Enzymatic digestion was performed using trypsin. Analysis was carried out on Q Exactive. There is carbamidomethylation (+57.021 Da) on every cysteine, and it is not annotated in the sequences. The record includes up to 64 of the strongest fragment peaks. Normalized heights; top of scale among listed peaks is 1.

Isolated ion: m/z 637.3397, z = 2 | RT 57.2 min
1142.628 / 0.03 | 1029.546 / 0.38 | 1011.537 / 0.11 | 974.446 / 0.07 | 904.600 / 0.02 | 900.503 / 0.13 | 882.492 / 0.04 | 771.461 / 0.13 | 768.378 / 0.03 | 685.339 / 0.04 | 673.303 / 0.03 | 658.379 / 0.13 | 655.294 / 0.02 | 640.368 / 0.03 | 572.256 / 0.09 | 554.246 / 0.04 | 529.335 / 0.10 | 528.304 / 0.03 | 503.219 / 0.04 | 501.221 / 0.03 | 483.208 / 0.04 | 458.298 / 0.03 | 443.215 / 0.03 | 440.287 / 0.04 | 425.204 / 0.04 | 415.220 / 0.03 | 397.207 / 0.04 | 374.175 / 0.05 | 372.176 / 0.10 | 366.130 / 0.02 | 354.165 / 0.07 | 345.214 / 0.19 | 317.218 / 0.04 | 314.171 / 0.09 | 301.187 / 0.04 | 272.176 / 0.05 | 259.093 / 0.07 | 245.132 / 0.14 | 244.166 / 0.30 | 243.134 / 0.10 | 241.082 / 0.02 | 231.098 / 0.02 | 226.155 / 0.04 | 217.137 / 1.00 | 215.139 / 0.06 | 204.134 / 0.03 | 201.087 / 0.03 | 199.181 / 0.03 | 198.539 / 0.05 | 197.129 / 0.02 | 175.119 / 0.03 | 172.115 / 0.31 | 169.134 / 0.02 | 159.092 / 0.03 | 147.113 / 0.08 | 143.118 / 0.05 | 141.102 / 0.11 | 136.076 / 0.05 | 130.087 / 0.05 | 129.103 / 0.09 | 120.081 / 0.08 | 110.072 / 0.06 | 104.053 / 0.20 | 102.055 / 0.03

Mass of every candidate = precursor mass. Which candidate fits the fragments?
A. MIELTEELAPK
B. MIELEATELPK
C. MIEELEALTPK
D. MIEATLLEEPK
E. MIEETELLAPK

Candidate C: MIEELEALTPK. Count of matched b and y ions: 7 for A, 8 for B, 13 for C, 7 for D and 9 for E.

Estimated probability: 0.99
Marked peaks: imm. E at 102.055, imm. M at 104.053, y(1)-H2O at 129.103, y(1)-NH3 at 130.087, y(1) at 147.113, internal LT-H2O at 197.129, internal EA at 201.087, internal LT at 215.139, a(2) at 217.137, y(2)-H2O at 226.155, internal EE-CO at 231.098, internal EE-H2O at 241.082, internal IE at 243.134, y(2) at 244.166, b(2) at 245.132, internal EE at 259.093, internal LEA at 314.171, y(3) at 345.214, internal IEE-H2O at 354.165, internal IEE at 372.176, b(3) at 374.175, internal EALT at 415.220, y(4)-H2O at 440.287, internal ELEA at 443.215, y(4) at 458.298, internal EELE at 501.221, b(4) at 503.219, y(5) at 529.335, y(6)-H2O at 640.368, y(6) at 658.379, y(7) at 771.461, y(8)-H2O at 882.492, y(8) at 900.503, y(9)-H2O at 1011.537, y(9) at 1029.546, y(10) at 1142.628